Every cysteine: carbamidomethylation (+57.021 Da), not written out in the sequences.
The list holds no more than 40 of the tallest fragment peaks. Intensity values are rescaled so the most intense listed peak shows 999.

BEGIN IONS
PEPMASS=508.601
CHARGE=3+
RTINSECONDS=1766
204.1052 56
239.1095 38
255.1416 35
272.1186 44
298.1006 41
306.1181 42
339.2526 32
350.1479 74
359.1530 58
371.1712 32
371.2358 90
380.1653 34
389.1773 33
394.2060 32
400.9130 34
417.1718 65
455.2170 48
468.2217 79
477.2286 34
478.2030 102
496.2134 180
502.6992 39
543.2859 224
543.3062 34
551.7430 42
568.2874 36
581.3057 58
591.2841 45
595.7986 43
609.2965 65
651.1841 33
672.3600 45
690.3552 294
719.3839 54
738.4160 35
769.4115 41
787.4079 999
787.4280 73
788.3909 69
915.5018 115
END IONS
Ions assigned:
371.2358 → y3 +VPR
543.2859 → y5 +GD
690.3552 → y6 +F
787.4079 → y7 +P
394.2060 → y7++
915.5018 → y8 +K
239.1095 → b2 +HT
496.2134 → b4 +EQ
609.2965 → b5 +L
255.1416 → y2-NH3
350.1479 → b3-H2O
478.2030 → b4-H2O
591.2841 → b5-H2O
719.3839 → b6-H2O
468.2217 → a4
581.3057 → a5
359.1530 → int(TEQ)
417.1718 → int(PFGD)
Sequences that fit:
1. HTEQLKPFGDVPR, probability 0.99
Elemental formula: C68H106N20O20
Backbone bonds with an ion: 7 of 12
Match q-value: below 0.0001
Precursor neutral mass: 1522.781 Da
Stretches of unproven order: H1-T2, E3-Q4, G9-D10, V11-R13

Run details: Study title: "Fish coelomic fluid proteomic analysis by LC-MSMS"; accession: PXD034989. The enzyme used for digestion was trypsin. Source instrument: timsTOF Pro.